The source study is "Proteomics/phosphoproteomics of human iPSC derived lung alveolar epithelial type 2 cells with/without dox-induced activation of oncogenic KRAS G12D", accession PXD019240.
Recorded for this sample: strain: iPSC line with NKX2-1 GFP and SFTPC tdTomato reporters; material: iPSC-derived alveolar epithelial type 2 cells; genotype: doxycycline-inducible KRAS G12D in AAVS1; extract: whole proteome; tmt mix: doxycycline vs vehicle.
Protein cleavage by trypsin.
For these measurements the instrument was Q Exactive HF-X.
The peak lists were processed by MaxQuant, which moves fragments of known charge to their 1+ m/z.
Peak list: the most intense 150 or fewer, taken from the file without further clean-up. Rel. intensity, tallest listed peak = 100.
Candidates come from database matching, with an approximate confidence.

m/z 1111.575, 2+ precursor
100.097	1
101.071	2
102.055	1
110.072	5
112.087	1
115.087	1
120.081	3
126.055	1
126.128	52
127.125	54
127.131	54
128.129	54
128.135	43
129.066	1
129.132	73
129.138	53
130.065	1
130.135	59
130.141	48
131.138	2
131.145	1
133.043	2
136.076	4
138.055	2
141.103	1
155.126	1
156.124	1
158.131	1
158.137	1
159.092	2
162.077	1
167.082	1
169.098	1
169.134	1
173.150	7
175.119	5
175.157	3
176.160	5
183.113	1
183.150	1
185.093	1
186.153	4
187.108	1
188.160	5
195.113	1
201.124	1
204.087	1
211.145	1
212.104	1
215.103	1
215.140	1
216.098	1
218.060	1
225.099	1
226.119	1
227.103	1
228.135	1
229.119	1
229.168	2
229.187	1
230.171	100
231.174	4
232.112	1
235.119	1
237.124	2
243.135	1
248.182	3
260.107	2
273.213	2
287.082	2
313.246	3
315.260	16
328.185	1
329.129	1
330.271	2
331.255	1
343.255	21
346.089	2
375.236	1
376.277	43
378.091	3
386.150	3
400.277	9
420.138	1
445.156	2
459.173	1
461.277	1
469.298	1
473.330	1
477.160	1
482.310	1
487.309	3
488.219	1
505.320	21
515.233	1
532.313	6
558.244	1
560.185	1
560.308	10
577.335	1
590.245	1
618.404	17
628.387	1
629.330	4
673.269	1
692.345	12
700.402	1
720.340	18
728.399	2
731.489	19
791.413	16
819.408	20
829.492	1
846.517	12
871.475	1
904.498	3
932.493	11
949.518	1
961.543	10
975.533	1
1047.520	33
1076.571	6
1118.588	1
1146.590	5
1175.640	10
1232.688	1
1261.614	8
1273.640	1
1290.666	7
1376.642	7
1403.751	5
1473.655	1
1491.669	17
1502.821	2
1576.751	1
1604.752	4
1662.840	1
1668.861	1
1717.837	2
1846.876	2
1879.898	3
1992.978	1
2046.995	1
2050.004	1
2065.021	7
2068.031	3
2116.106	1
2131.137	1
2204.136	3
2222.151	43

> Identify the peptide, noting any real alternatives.
1. (tmt)-LGC(cam)C(cam)VIDVDDDILEK(tmt) | 0.99

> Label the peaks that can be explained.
{"230.171": "intact tag", "129.132": "tag reporter", "130.135": "tag reporter", "128.129": "tag reporter", "127.125": "tag reporter", "127.131": "tag reporter", "129.138": "tag reporter", "126.128": "tag reporter", "130.141": "tag reporter", "376.277": "y1", "2222.151": "precursor", "128.135": "tag reporter", "1047.520": "b7", "343.255": "b1", "505.320": "y2", "819.408": "b5", "731.489": "y4", "720.340": "b4", "1491.669": "b11", "618.404": "y3", "315.260": "a1", "791.413": "a5", "692.345": "a4", "846.517": "y5", "932.493": "b6", "560.308": "b3", "961.543": "y6", "1175.640": "y8", "400.277": "b2", "1261.614": "b9", "1376.642": "b10", "1290.666": "y9", "1076.571": "y7", "532.313": "a3", "1403.751": "y10", "1146.590": "b8", "231.174": "intact tag iso1", "1604.752": "b12", "904.498": "a6", "378.091": "internal GC(cam)C(cam)", "1879.898": "y14", "487.309": "y2-H2O", "1846.876": "b14", "445.156": "internal DVDD", "1717.837": "b13", "346.089": "internal DDD", "131.138": "tag reporter", "133.043": "imm. C(cam)", "1502.821": "y11", "260.107": "internal C(cam)V", "229.119": "internal ID", "477.160": "internal GC(cam)C(cam)V", "215.103": "internal DV", "1662.840": "y12", "131.145": "tag reporter", "187.108": "internal DV-CO", "1576.751": "a12", "232.112": "internal C(cam)V-CO", "201.124": "internal ID-CO", "459.173": "internal DDDI", "488.219": "internal C(cam)VID", "218.060": "internal GC(cam)", "1473.655": "b11-H2O", "420.138": "internal C(cam)C(cam)V", "243.135": "internal LE", "215.140": "internal LE-CO", "1273.640": "y9-NH3", "829.492": "y5-NH3", "102.055": "imm. E", "1118.588": "a8"}

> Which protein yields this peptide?
Threonine synthase-like 1 (THNSL1, Q8IYQ7), residues 79 to 93.

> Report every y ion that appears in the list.
y1, y2, y3, y4, y5, y6, y7, y8, y9, y10, y11, y12 and y14.

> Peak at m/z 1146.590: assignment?
m/z 1146.590: b8, the first 8 residues (LGCCVIDV), charge 1+.